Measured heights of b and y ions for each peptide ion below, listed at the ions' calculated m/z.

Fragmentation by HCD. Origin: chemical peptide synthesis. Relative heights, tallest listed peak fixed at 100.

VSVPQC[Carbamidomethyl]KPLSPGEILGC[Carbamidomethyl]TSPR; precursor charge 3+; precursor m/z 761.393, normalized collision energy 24
• m/z: 175.119; Int: 1 = y1
• m/z: 187.108; Int: 11 = b2
• m/z: 272.172; Int: 6 = y2
• m/z: 286.176; Int: 6 = b3
• m/z: 310.645; Int: 1 = y5²⁺
• m/z: 359.204; Int: 6 = y3
• m/z: 395.697; Int: 6 = y7²⁺
• m/z: 452.239; Int: 3 = y8²⁺
• m/z: 460.251; Int: 5 = y4
• m/z: 511.287; Int: 2 = b5
• m/z: 548.795; Int: 2 = b10²⁺
• m/z: 593.798; Int: 57 = y11²⁺
• m/z: 620.282; Int: 12 = y5
• m/z: 637.314; Int: 10 = y12²⁺
• m/z: 671.318; Int: 2 = b6
• m/z: 677.304; Int: 89 = y6
• m/z: 690.353; Int: 22 = b13²⁺
• m/z: 742.382; Int: 5 = y14²⁺
• m/z: 746.895; Int: 18 = b14²⁺
• m/z: 790.388; Int: 48 = y7
• m/z: 799.413; Int: 2 = b7
• m/z: 803.437; Int: 8 = b15²⁺
• m/z: 806.430; Int: 3 = y15²⁺
• m/z: 831.948; Int: 2 = b16²⁺
• m/z: 886.445; Int: 7 = y16²⁺
• m/z: 903.472; Int: 11 = y8
• m/z: 950.474; Int: 3 = y17²⁺
• m/z: 999.001; Int: 100 = y18²⁺
• m/z: 1009.550; Int: 5 = b9
• m/z: 1032.514; Int: 3 = y9
• m/z: 1048.535; Int: 3 = y19²⁺
• m/z: 1089.536; Int: 6 = y10
• m/z: 1092.051; Int: 3 = y20²⁺
• m/z: 1096.582; Int: 15 = b10
• m/z: 1186.589; Int: 12 = y11
• m/z: 1273.620; Int: 2 = y12
• m/z: 1379.699; Int: 3 = b13
• m/z: 1483.757; Int: 3 = y14
• m/z: 1492.783; Int: 1 = b14

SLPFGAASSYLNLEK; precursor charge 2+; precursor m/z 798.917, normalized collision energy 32
• m/z: 147.113; Int: 9 = y1
• m/z: 201.123; Int: 9 = b2
• m/z: 276.155; Int: 7 = y2
• m/z: 298.176; Int: 6 = b3
• m/z: 389.239; Int: 10 = y3
• m/z: 445.245; Int: 2 = b4
• m/z: 503.282; Int: 23 = y4
• m/z: 573.303; Int: 2 = b6
• m/z: 616.366; Int: 16 = y5
• m/z: 644.340; Int: 1 = b7
• m/z: 650.333; Int: 6 = y12²⁺
• m/z: 698.859; Int: 88 = y13²⁺
• m/z: 755.401; Int: 2 = y14²⁺
• m/z: 779.430; Int: 13 = y6
• m/z: 866.462; Int: 21 = y7
• m/z: 953.494; Int: 52 = y8
• m/z: 1024.531; Int: 53 = y9
• m/z: 1095.568; Int: 20 = y10
• m/z: 1152.589; Int: 100 = y11
• m/z: 1299.658; Int: 40 = y12
• m/z: 1396.711; Int: 18 = y13

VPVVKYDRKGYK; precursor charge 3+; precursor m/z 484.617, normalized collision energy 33
• m/z: 147.113; Int: 8 = y1
• m/z: 197.128; Int: 53 = b2
• m/z: 296.197; Int: 14 = b3
• m/z: 310.176; Int: 2 = y2
• m/z: 326.200; Int: 8 = y5²⁺
• m/z: 367.198; Int: 4 = y3
• m/z: 465.246; Int: 12 = y7²⁺
• m/z: 495.293; Int: 2 = y4
• m/z: 529.293; Int: 39 = y8²⁺
• m/z: 578.827; Int: 100 = y9²⁺
• m/z: 628.362; Int: 73 = y10²⁺
• m/z: 651.394; Int: 8 = y5
• m/z: 676.888; Int: 96 = y11²⁺
• m/z: 766.421; Int: 6 = y6
• m/z: 929.484; Int: 24 = y7
• m/z: 1057.579; Int: 12 = y8
• m/z: 1156.647; Int: 8 = y9

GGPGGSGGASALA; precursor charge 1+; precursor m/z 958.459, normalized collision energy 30
• m/z: 212.103; Int: 26 = b3
• m/z: 269.124; Int: 19 = b4
• m/z: 326.146; Int: 28 = b5
• m/z: 413.178; Int: 40 = b6
• m/z: 470.199; Int: 28 = b7
• m/z: 527.221; Int: 38 = b8
• m/z: 598.258; Int: 49 = b9
• m/z: 685.290; Int: 37 = b10
• m/z: 756.327; Int: 44 = b11
• m/z: 844.416; Int: 100 = y11
• m/z: 869.411; Int: 53 = b12

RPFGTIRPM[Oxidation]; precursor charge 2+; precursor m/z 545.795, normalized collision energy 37
• m/z: 166.053; Int: 33 = y1
• m/z: 254.161; Int: 10 = b2
• m/z: 263.106; Int: 100 = y2
• m/z: 280.153; Int: 4 = b5²⁺
• m/z: 414.746; Int: 100 = b7²⁺
• m/z: 458.251; Int: 8 = b4
• m/z: 463.272; Int: 42 = b8²⁺
• m/z: 467.744; Int: 12 = y8²⁺
• m/z: 532.291; Int: 5 = y4
• m/z: 559.299; Int: 41 = b5
• m/z: 633.339; Int: 3 = y5
• m/z: 672.383; Int: 59 = b6
• m/z: 690.360; Int: 27 = y6
• m/z: 828.484; Int: 5 = b7
• m/z: 837.429; Int: 23 = y7
• m/z: 925.537; Int: 5 = b8
• m/z: 934.482; Int: 48 = y8

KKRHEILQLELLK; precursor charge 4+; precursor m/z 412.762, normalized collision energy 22
• m/z: 129.102; Int: 12 = b2²⁺
• m/z: 147.113; Int: 18 = y1
• m/z: 187.144; Int: 3 = y3²⁺
• m/z: 260.197; Int: 15 = y2
• m/z: 302.527; Int: 7 = b7³⁺
• m/z: 308.207; Int: 11 = y5²⁺
• m/z: 345.214; Int: 22 = b8³⁺
• m/z: 373.281; Int: 39 = y3
• m/z: 396.746; Int: 21 = b6²⁺
• m/z: 453.288; Int: 54 = b7²⁺
• m/z: 485.321; Int: 4 = y8²⁺
• m/z: 502.324; Int: 44 = y4
• m/z: 517.317; Int: 100 = b8²⁺
• m/z: 573.859; Int: 36 = b9²⁺
• m/z: 615.408; Int: 26 = y5
• m/z: 638.380; Int: 8 = b10²⁺

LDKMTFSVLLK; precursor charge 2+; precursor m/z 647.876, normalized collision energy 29
• m/z: 147.113; Int: 35 = y1
• m/z: 229.118; Int: 10 = b2
• m/z: 260.197; Int: 28 = y2
• m/z: 357.213; Int: 15 = b3
• m/z: 373.281; Int: 20 = y3
• m/z: 461.739; Int: 2 = b8²⁺
• m/z: 472.349; Int: 7 = y4
• m/z: 488.254; Int: 32 = b4
• m/z: 533.820; Int: 90 = y9²⁺
• m/z: 559.381; Int: 14 = y5
• m/z: 589.301; Int: 8 = b5
• m/z: 591.334; Int: 43 = y10²⁺
• m/z: 706.450; Int: 31 = y6
• m/z: 736.370; Int: 4 = b6
• m/z: 807.497; Int: 100 = y7
• m/z: 823.402; Int: 3 = b7
• m/z: 922.470; Int: 16 = b8
• m/z: 938.538; Int: 93 = y8
• m/z: 1035.554; Int: 13 = b9
• m/z: 1066.633; Int: 17 = y9
• m/z: 1148.638; Int: 7 = b10
• m/z: 1181.660; Int: 10 = y10

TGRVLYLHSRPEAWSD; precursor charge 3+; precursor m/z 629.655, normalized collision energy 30
• m/z: 134.045; Int: 28 = y1
• m/z: 159.076; Int: 2 = b2
• m/z: 221.077; Int: 81 = y2
• m/z: 315.178; Int: 3 = b3
• m/z: 345.700; Int: 1 = b6²⁺
• m/z: 407.156; Int: 6 = y3
• m/z: 414.246; Int: 2 = b4
• m/z: 470.772; Int: 8 = b8²⁺
• m/z: 478.193; Int: 1 = y4
• m/z: 514.288; Int: 4 = b9²⁺
• m/z: 527.330; Int: 4 = b5
• m/z: 542.744; Int: 10 = y9²⁺
• m/z: 592.338; Int: 14 = b10²⁺
• m/z: 690.393; Int: 13 = b6
• m/z: 705.386; Int: 40 = b12²⁺
• m/z: 740.905; Int: 100 = b13²⁺
• m/z: 803.477; Int: 25 = b7
• m/z: 833.944; Int: 97 = b14²⁺
• m/z: 860.390; Int: 2 = y7
• m/z: 877.460; Int: 13 = b15²⁺
• m/z: 947.422; Int: 16 = y8
• m/z: 1084.481; Int: 8 = y9

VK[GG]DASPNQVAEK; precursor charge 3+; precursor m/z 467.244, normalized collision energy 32
• m/z: 147.113; Int: 42 = y1
• m/z: 264.642; Int: 2 = b4²⁺
• m/z: 276.155; Int: 23 = y2
• m/z: 287.663; Int: 1 = y5²⁺
• m/z: 308.158; Int: 4 = b5²⁺
• m/z: 342.214; Int: 10 = b2
• m/z: 347.193; Int: 84 = y3
• m/z: 356.685; Int: 6 = b6²⁺
• m/z: 393.211; Int: 62 = y7²⁺
• m/z: 413.706; Int: 8 = b7²⁺
• m/z: 436.727; Int: 3 = y8²⁺
• m/z: 446.261; Int: 54 = y4
• m/z: 457.241; Int: 7 = b3
• m/z: 477.736; Int: 7 = b8²⁺
• m/z: 528.278; Int: 25 = b4
• m/z: 574.320; Int: 35 = y5
• m/z: 615.310; Int: 100 = b5
• m/z: 650.828; Int: 2 = y11²⁺
• m/z: 688.362; Int: 52 = y6
• m/z: 712.362; Int: 3 = b6
• m/z: 785.415; Int: 39 = y7
• m/z: 826.405; Int: 9 = b7
• m/z: 872.447; Int: 3 = y8
• m/z: 943.484; Int: 1 = y9
• m/z: 954.464; Int: 4 = b8

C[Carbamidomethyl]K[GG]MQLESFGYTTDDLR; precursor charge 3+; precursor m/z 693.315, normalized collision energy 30
• m/z: 175.119; Int: 14 = y1
• m/z: 288.203; Int: 44 = y2
• m/z: 310.156; Int: 2 = y5²⁺
• m/z: 331.641; Int: 2 = b4²⁺
• m/z: 360.680; Int: 3 = y6²⁺
• m/z: 388.183; Int: 4 = b5²⁺
• m/z: 403.176; Int: 8 = b2
• m/z: 403.230; Int: 12 = y3
• m/z: 442.211; Int: 4 = y7²⁺
• m/z: 452.704; Int: 6 = b6²⁺
• m/z: 496.220; Int: 6 = b7²⁺
• m/z: 518.257; Int: 12 = y4
• m/z: 534.216; Int: 8 = b3
• m/z: 544.256; Int: 3 = y9²⁺
• m/z: 598.265; Int: 3 = b9²⁺
• m/z: 619.305; Int: 43 = y5
• m/z: 662.275; Int: 15 = b4
• m/z: 720.352; Int: 80 = y6
• m/z: 730.321; Int: 3 = b11²⁺
• m/z: 775.359; Int: 14 = b5
• m/z: 883.416; Int: 39 = y7
• m/z: 904.402; Int: 12 = b6
• m/z: 940.437; Int: 100 = y8
• m/z: 991.434; Int: 14 = b7
• m/z: 1087.505; Int: 15 = y9
• m/z: 1138.502; Int: 4 = b8
• m/z: 1174.537; Int: 17 = y10
• m/z: 1195.523; Int: 8 = b9
• m/z: 1303.580; Int: 3 = y11